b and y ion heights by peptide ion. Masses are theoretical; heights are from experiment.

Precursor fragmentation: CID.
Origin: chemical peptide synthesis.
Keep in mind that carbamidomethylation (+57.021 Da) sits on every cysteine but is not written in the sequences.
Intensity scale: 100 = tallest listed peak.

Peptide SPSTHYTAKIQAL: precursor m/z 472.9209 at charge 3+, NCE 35
185.092(12%) b2; 203.139(4%) y2; 255.619(2%) b5++; 331.198(2%) y3; 337.151(5%) b6++;
372.734(2%) y7++; 387.674(5%) b7++; 423.193(31%) b8++; 444.282(100%) y4; 454.266(10%) y8++;
487.241(2%) b9++; 510.231(6%) b5; 522.795(7%) y9++; 543.783(4%) b10++; 572.377(7%) y5;
573.319(10%) y10++; 607.812(45%) b11++; 616.835(62%) y11++; 643.414(65%) y6; 665.362(15%) y12++;
673.294(2%) b6; 744.461(10%) y7; 774.342(2%) b7; 845.379(2%) b8; 907.525(4%) y8

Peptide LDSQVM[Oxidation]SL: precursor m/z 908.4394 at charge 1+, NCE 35
316.150(2%) b3; 366.169(21%) y3; 444.209(12%) b4; 465.238(30%) y4; 543.277(69%) b5;
593.296(11%) y5; 680.328(37%) y6; 690.313(100%) b6; 777.345(82%) b7; 795.355(6%) y7

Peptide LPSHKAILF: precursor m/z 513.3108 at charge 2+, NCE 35
166.086(6%) y1; 211.144(4%) b2; 279.170(15%) y2; 298.176(2%) b3; 317.687(1%) b6++;
364.726(6%) y6++; 374.229(29%) b7++; 408.242(19%) y7++; 430.771(100%) b8++; 435.235(3%) b4;
456.769(75%) y8++; 563.330(4%) b5; 591.386(5%) y5; 634.367(6%) b6; 728.445(6%) y6;
747.451(33%) b7; 815.477(15%) y7; 860.535(12%) b8; 912.530(3%) y8

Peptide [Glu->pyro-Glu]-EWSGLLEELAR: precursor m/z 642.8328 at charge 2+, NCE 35
246.156(20%) y2; 298.119(4%) b2; 359.240(17%) y3; 365.708(2%) y6++; 385.151(3%) b3;
422.250(2%) y7++; 442.172(27%) b4; 450.761(33%) y8++; 488.283(40%) y4; 494.277(23%) y9++;
555.256(68%) b5; 587.317(1%) y10++; 617.325(83%) y5; 668.340(53%) b6; 730.409(100%) y6;
797.383(28%) b7; 843.493(6%) y7; 900.515(10%) y8; 926.425(16%) b8; 987.547(4%) y9;
1039.510(22%) b9; 1110.547(17%) b10

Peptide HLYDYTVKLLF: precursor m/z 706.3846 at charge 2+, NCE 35
251.150(21%) b2; 279.170(3%) y2; 392.254(2%) y3; 397.179(1%) b6++; 414.214(5%) b3;
442.268(3%) y7++; 510.761(1%) b8++; 520.349(13%) y4; 529.241(9%) b4; 567.303(80%) b9++;
619.418(3%) y5; 623.845(100%) b10++; 637.855(3%) y10++; 692.304(8%) b5; 720.465(3%) y6;
793.352(8%) b6; 883.529(12%) y7; 892.420(44%) b7; 998.556(8%) y8; 1020.515(28%) b8;
1133.599(5%) b9; 1161.619(35%) y9; 1274.703(8%) y10

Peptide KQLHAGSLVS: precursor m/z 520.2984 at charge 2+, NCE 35
205.118(2%) y2; 370.245(2%) b3; 405.234(2%) y4; 418.243(17%) b8++; 462.256(3%) y5;
467.777(100%) b9++; 507.304(5%) b4; 578.341(3%) b5; 670.352(2%) y7; 722.394(1%) b7;
783.436(1%) y8; 835.478(6%) b8; 911.495(2%) y9